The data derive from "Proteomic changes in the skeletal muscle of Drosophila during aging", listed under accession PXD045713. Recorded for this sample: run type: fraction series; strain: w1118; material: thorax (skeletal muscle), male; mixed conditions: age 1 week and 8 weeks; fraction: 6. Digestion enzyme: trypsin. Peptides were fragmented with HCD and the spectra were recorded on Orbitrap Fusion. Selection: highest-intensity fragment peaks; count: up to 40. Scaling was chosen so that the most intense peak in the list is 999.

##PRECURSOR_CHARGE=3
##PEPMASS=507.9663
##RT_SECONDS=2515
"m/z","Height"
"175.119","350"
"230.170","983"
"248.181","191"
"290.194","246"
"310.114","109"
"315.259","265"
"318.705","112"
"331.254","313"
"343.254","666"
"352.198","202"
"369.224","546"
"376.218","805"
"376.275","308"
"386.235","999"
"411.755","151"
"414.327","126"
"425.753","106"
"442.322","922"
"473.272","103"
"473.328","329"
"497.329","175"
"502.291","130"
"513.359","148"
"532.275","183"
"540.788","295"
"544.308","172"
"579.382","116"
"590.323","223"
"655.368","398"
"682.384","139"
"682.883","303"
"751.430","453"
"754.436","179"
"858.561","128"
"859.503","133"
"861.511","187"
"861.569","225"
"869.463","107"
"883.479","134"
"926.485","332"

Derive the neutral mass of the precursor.
Result 1520.877 Da; calc: (m/z − 1.00728) × 3.

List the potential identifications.
[TMT6plex]-LVHGDVFRPPR
Confidence in the match: almost certain, 99%
Alternatives: none in contention

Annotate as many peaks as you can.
[(175.119, "y1+"), (369.224, "y3+"), (386.235, "y6++"), (540.788, "y9++"), (590.323, "y10++"), (343.254, "b1+"), (442.322, "b2+"), (579.382, "b3+"), (290.194, "b3++"), (318.705, "b4++"), (751.430, "b5+"), (376.218, "b5++"), (425.753, "b6++"), (352.198, "y3-NH3+"), (655.368, "y5-NH3+"), (754.436, "y6-NH3+"), (869.463, "y7-NH3+"), (926.485, "y8-NH3+"), (532.275, "y9-NH3++"), (315.259, "a1+"), (414.327, "a2+"), (502.291, "precursor-NH3+++"), (310.114, "HGD internal"), (230.170, "whole tag")]

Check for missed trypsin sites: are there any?
Count: 0.